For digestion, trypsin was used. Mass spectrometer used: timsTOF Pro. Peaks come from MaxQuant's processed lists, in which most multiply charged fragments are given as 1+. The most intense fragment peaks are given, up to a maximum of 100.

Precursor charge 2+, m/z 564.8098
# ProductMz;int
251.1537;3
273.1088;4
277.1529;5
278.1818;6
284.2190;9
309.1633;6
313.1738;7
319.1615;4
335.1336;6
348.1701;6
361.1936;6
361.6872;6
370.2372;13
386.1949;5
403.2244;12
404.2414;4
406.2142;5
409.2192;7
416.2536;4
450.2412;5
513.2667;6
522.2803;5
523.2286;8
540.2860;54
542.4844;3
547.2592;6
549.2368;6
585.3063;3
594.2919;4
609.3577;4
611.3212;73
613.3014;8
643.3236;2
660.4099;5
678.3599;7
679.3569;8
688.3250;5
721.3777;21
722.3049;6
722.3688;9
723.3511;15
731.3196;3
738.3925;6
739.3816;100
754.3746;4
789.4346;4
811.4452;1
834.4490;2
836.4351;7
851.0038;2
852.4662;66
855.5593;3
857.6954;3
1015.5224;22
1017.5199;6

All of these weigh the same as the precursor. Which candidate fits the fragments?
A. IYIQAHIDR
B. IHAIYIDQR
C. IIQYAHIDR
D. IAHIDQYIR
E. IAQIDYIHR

Selected: A, IYIQAHIDR. Number of matched b and y ions: 7 for A, 2 for B, 4 for C, 2 for D and 1 for E.

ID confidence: very high, 99%
Fragment assignments: 277.1529 = b2; 361.1936 = y6-H2O 2+; 386.1949 = y3-NH3; 403.2244 = y3; 450.2412 = IQAH internal; 522.2803 = y4-H2O; 540.2860 = y4; 594.2919 = y5-NH3; 611.3212 = y5; 721.3777 = y6-H2O; 739.3816 = y6; 834.4490 = y7-H2O; 852.4662 = y7; 1015.5224 = y8